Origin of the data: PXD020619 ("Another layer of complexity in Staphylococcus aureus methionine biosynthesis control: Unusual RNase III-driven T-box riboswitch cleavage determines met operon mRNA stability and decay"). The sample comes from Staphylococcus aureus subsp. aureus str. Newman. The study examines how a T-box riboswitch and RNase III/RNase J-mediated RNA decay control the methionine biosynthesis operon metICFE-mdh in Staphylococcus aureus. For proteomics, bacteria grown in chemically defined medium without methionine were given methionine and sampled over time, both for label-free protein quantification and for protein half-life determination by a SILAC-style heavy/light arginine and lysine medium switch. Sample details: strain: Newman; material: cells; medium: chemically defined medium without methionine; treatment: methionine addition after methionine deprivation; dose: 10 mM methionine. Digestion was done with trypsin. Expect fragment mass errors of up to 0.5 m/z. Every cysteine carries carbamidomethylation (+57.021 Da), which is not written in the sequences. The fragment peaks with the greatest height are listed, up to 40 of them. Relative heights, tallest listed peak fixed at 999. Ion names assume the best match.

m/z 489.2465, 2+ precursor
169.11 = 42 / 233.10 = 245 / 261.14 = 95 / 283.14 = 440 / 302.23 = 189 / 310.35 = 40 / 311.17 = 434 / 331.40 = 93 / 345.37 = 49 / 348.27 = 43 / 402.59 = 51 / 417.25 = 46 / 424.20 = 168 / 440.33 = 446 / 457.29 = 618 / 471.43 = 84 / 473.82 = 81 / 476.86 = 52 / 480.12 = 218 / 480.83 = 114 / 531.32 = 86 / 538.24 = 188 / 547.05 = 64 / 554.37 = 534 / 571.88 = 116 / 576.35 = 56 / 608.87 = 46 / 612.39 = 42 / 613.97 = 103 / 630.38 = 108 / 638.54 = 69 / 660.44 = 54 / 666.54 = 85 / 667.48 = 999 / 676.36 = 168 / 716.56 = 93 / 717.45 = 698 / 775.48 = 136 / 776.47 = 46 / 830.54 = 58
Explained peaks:
m/z 302.23: y2+ +FK(+8)
m/z 417.25: y3+ +D
m/z 531.32: y4+ +N
m/z 630.38: y5+ +V
m/z 717.45: y6+ +S
m/z 830.54: y7+ +I
m/z 261.14: b2+ +M(ox)I
m/z 348.27: b3+ +S
m/z 676.36: b6+ +VND
m/z 612.39: y5-H2O+
m/z 233.10: a2+
m/z 480.12: precursor-H2O++
Possible peptides:
- M(ox)ISVNDFK(+8) - 0.99
Modified residues: oxidation on M1 and a heavy SILAC label on K8
Bonds covered: 6 of 7
From protein: Elongation factor P (efp, A6QH73)
Position in protein: 1-8
Organism: Staphylococcus aureus
Precursor neutral mass: 976.478 Da